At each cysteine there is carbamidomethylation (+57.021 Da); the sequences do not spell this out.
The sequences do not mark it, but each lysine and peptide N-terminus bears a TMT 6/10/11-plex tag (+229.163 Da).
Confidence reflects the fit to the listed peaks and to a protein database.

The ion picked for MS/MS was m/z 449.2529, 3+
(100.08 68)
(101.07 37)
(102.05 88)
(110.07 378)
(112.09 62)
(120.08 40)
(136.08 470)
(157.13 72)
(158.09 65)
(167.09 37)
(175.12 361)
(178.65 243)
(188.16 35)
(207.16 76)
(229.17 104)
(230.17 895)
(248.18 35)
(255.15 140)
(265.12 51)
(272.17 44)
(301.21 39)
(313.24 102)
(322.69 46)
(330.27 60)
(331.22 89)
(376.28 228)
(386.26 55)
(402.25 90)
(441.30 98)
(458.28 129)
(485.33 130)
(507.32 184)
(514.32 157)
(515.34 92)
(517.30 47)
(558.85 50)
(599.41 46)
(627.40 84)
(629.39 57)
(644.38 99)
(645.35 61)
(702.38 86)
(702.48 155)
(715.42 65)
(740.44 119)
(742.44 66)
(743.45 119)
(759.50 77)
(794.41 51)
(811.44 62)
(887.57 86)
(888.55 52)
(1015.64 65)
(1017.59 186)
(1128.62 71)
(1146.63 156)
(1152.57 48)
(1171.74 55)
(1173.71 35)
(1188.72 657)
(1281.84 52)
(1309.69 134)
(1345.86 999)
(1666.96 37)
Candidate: TWQGHMK [highly likely]
PTMs: only the fixed ones
Error: -0.7 ppm
Cleavages seen: 6 of 6
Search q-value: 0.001
Protein: YLP motif-containing protein 1 (YLPM1, P49750)
Order taken from the database: none
Ions assigned: 101.07: immonium Q, 110.07: immonium H, 230.17: tag ion, 322.69: y3(2+), 331.22: b1, 376.28: y1, 507.32: y2, 517.30: b2, 644.38: y3, 645.35: b3, 702.38: b4

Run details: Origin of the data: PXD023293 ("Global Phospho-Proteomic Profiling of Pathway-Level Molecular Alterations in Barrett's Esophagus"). In terms of species, the sample is from Homo sapiens. Experimental condition: material: esophageal biopsy; multiplexed: Barrett's esophagus, paired adjacent normal and non-Barrett's control biopsies. The protease here was trypsin. Mass spectrometer: Q Exactive HF-X. Multiply charged fragments may be listed at their singly charged m/z, since the data were charge-deconvoluted.